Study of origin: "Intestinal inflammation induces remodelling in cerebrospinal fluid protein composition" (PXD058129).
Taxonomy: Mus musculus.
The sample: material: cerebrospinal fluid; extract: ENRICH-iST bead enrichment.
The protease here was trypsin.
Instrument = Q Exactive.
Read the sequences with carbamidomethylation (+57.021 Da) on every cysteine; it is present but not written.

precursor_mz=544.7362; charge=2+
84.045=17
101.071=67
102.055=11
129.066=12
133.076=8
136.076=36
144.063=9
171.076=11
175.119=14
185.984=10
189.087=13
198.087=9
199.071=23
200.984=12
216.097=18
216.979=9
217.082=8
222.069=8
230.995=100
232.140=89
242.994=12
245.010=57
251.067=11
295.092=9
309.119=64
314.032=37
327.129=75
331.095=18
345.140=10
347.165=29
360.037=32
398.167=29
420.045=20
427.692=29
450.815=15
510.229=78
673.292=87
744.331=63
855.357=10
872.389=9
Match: ESQAYYDGR (0.99)
Modifications: none; Elemental formula: C46H65N13O18; Error: +0.7 ppm
Peak labels:
84.045=17 = imm. E-H2O
101.071=67 = imm. Q
102.055=11 = a(1)
129.066=12 = unknown
133.076=8 = unknown
136.076=36 = imm. Y
144.063=9 = unknown
171.076=11 = unknown
175.119=14 = y(1)
185.984=10 = unknown
189.087=13 = a(2)
198.087=9 = int SQ-H2O
199.071=23 = b(2)-H2O
200.984=12 = unknown
216.097=18 = int SQ
216.979=9 = unknown
217.082=8 = b(2)
222.069=8 = unknown
230.995=100 = unknown
232.140=89 = y(2)
242.994=12 = unknown
245.010=57 = unknown
251.067=11 = unknown
295.092=9 = unknown
309.119=64 = unknown
314.032=37 = unknown
327.129=75 = b(3)-H2O
331.095=18 = unknown
345.140=10 = b(3)
347.165=29 = y(3)
360.037=32 = unknown
398.167=29 = b(4)-H2O
420.045=20 = unknown
427.692=29 = y(7)-H2O 2+
450.815=15 = unknown
510.229=78 = y(4)
673.292=87 = y(5)
744.331=63 = y(6)
855.357=10 = y(7)-NH3
872.389=9 = y(7)